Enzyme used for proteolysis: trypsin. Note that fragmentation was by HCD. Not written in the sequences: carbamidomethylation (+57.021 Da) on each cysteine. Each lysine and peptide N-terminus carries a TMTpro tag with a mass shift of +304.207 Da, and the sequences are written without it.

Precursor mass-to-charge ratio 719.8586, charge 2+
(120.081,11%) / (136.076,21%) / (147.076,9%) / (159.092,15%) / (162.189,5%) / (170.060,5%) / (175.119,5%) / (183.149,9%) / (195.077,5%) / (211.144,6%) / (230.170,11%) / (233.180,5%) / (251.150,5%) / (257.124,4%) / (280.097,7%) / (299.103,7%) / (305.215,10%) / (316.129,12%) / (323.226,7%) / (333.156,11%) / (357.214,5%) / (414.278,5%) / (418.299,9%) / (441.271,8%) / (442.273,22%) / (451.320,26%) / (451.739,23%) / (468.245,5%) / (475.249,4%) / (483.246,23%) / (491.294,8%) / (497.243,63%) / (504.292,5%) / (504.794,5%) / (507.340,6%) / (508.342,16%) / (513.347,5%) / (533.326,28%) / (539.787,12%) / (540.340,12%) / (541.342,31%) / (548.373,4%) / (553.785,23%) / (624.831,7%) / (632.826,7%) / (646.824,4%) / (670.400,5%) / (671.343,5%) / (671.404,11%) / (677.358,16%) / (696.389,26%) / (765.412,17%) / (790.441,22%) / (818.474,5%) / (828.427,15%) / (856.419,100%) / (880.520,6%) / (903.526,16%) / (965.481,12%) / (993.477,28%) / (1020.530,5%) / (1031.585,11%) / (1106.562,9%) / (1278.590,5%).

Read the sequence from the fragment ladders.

The precursor at m/z 719.8586 with charge 2+ has a neutral mass of 1437.703 Da.

b series, read from the N-terminus, beginning at a proton (1.007):
b1 418.299: +417.292 = L/I with the terminal +304.21
b2 533.326: +115.027 = D
b3 696.389: +163.063 = Y
b4 856.419: +160.030 = C(+57.02)
b5 993.477: +137.058 = H
b6 1106.562: +113.085 = L/I
(MH+ - H2O) less the final b ion: 314.14 = perhaps Q + W (order unknown)

So far the sequence reads LDYCHL{314.14}, with masses in place of the unread parts. Any L could be I.

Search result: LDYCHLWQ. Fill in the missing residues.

314.14: WQ, 314.138 by calculation
Calculated mass 1437.704 Da; observed 1437.703 Da.

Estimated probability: 99%
Matched peaks: 136.076 immonium Y, 147.076 y1, 159.092 immonium W, 251.150 internal HL, 305.215 tag ion, 316.129 y2-NH3, 333.156 y2, 418.299 b1, 497.243 b5²⁺, 533.326 b2, 553.785 b6²⁺, 646.824 b7²⁺, 696.389 b3, 828.427 a4, 856.419 b4, 965.481 a5, 993.477 b5, 1106.562 b6